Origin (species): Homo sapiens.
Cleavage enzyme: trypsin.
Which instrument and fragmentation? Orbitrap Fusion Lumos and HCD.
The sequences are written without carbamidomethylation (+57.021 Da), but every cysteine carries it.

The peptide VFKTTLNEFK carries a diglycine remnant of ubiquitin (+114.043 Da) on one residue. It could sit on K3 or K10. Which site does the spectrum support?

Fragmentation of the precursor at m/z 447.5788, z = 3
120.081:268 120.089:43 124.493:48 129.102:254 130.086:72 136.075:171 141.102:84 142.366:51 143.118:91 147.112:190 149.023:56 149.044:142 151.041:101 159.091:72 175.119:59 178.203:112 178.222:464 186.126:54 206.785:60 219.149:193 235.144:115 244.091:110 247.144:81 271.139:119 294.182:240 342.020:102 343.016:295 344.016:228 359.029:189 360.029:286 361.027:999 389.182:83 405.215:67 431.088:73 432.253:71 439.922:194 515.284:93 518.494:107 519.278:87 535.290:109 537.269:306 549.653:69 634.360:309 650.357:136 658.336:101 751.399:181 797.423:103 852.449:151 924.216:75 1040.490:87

Modified at K3: VFK[GG]TTLNEFK. y1 at 147.112, y2 at 294.182 and y6 at 751.399 can be matched with the modification on K3, but not with it on K10.

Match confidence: 99%
Peak identities:
ion	m/z
imm F	120.081
y1-H2O	129.102
y1-NH3	130.086
y1	147.112
a2	219.149
b2	247.144
y2	294.182
y3-H2O	405.215
y4	537.269
y5	650.357
y6	751.399
y7	852.449